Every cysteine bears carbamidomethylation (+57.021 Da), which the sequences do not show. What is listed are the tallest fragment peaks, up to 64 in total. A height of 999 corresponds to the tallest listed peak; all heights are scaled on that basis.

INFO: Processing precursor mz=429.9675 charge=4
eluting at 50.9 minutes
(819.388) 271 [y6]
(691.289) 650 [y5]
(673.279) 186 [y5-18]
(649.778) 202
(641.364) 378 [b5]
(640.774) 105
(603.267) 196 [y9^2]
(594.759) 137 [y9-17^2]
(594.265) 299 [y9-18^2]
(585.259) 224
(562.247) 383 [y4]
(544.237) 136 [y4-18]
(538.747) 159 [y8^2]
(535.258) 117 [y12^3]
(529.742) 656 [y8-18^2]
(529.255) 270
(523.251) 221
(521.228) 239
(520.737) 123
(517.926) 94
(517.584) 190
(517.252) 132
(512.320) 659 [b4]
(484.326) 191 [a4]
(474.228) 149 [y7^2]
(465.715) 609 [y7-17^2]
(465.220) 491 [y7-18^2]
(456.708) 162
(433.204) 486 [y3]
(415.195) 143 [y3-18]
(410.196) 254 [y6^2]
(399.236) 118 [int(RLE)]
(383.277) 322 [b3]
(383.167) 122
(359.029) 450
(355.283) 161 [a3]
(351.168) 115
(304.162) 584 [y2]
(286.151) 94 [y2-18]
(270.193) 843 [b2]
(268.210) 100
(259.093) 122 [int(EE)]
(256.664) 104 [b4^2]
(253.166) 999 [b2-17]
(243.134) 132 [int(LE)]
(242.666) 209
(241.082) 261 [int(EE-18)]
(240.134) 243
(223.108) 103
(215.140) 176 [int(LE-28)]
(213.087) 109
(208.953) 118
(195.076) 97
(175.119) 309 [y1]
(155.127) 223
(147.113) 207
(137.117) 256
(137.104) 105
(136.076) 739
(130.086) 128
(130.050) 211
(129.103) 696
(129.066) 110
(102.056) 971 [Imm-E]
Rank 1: LRLEEEQKEEEER [99%]
Mods: none
Chemical formula: C70H117N21O29
Cleavages seen: 12 of 12
Taxon: Homo sapiens
Observed mass: 1715.841 Da
Stretches of unproven order: none

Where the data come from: Derived from Homo sapiens. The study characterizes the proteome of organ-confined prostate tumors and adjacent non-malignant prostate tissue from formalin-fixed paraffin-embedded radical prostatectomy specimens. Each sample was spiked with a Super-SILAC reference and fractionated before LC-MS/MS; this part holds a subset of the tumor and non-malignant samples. Experimental condition: material: prostate tissue (FFPE radical prostatectomy); extract: whole cell protein extract, SAX fractionated; method: Super-SILAC spike-in reference, Q Exactive. Digestion of the proteins employed trypsin. Fragmented by HCD.